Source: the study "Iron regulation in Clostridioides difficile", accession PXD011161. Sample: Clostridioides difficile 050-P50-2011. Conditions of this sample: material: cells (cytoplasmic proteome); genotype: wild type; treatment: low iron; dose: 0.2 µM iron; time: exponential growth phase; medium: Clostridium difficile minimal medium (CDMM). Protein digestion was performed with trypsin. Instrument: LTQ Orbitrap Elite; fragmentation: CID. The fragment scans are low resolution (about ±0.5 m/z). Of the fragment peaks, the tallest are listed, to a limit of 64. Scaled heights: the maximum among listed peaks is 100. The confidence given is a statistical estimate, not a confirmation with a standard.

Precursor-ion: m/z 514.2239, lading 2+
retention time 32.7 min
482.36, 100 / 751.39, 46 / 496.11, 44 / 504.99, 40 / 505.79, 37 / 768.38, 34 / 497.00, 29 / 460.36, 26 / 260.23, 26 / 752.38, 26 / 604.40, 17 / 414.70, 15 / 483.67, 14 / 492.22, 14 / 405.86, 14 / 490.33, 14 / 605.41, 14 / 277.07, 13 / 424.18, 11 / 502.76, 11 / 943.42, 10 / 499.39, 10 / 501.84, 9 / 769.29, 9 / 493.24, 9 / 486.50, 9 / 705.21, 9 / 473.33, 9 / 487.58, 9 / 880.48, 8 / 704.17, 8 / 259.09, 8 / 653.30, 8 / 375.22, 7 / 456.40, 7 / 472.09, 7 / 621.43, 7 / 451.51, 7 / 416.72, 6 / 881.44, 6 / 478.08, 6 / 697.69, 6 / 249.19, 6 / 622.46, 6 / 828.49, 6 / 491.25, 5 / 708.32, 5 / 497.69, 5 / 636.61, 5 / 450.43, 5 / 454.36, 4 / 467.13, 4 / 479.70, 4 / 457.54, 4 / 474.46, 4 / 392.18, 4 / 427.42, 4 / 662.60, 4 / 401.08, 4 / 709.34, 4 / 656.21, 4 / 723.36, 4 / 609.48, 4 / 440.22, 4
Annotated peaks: 260.23 (y2 +IK), 375.22 (y3 +D), 490.33 (y4 +N[Deamidated]), 604.40 (y5 +N), 751.39 (y6 +F), 880.48 (y7 +E), 277.07 (b2 +M[Oxidation]E), 424.18 (b3 +F), 653.30 (b5 +NN[Deamidated]), 768.38 (b6 +D), 473.33 (y4-NH3), 259.09 (b2-H2O), 249.19 (a2), 504.99 (precursor-H2O++), 491.25 (y4 isotope), 752.38 (y6 isotope), 769.29 (b6 isotope)
Top hit: M[Oxidation]EFNN[Deamidated]DIK (0.98)
Modifications: oxidation on M1 and deamidation on N5
Formula: C43H66N10O17S
Calculated monoisotopic mass: 1026.4328 Da
Backbone bonds with an ion: 6 of 7
Measured neutral mass: 1026.433 Da